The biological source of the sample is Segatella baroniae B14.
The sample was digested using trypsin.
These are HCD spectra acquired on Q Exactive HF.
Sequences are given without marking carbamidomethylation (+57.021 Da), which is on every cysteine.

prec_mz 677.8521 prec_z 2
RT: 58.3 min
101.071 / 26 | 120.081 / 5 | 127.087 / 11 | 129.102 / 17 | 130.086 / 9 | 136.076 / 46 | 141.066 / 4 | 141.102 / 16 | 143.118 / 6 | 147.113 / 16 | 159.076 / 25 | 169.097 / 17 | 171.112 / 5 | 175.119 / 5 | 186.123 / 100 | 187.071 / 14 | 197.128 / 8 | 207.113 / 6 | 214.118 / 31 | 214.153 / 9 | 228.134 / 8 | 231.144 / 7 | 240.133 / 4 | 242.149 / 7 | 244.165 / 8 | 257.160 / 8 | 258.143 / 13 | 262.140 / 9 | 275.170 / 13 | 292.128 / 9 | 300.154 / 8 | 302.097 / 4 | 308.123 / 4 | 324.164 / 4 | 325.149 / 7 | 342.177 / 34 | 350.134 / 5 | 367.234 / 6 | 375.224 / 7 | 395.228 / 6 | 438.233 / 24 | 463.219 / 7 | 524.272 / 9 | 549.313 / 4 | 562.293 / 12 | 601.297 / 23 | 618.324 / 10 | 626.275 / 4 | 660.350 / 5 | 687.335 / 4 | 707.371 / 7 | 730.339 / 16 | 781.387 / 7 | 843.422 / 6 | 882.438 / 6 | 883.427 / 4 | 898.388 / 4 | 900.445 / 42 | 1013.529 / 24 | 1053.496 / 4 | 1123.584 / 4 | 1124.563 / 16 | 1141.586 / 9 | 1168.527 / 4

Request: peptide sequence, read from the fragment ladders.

Precursor record: m/z 677.8521 | charge 2+ | neutral mass 1353.690 Da.

y ladder as read from the C-terminus, with water plus a proton (19.018) as the base:
y1 147.113: +128.095 = K
y2 275.170: +128.057 = Q
y3 438.233: +163.063 = Y
y4 601.297: +163.064 = Y
y5 730.339: +129.042 = E
y6 843.422: +113.083 = L/I
y7 900.445: +57.023 = G
y8 1013.529: +113.084 = L/I
y9 1141.586: +128.057 = Q
The last y ion falls 213.11 short of MH+, which corresponds to possibly G + R, or N + V

b ions, from the N-terminus, starting at a proton (1.007):
b2 214.118: +213.111 = possibly G + R, or N + V
b3 342.177: +128.059 = Q

So far the sequence reads <gap 213.111>QLGLEYYQK, with masses in place of the unread parts. Mass does not tell L from I, so L stands for either.

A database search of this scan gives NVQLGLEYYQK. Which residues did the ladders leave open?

213.111 Da is NV, whose residues add up to 213.111.
Peptide mass: 1353.693 Da (calculated).

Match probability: 0.99
Labelled peaks: 186.123 a2, 136.076 imm. Y, 900.445 y7, 342.177 b3, 214.118 b2, 101.071 imm. Q, 1013.529 y8, 438.233 y3, 601.297 y4, 129.102 y1-H2O, 730.339 y5, 1124.563 y9-NH3, 147.113 y1, 275.170 y2, 258.143 y2-NH3, 562.293 y9-H2O++, 214.153 int(QL-CO), 130.086 y1-NH3, 292.128 int(YQ), 1141.586 y9, 257.160 y2-H2O, 300.154 int(GLE), 228.134 int(VQ), 463.219 int(GLEY), 325.149 b3-NH3, 242.149 int(QL), 882.438 y7-H2O, 143.118 int(LG-CO), 843.422 y6, 171.112 int(LG), 1123.584 y9-H2O, 324.164 b3-H2O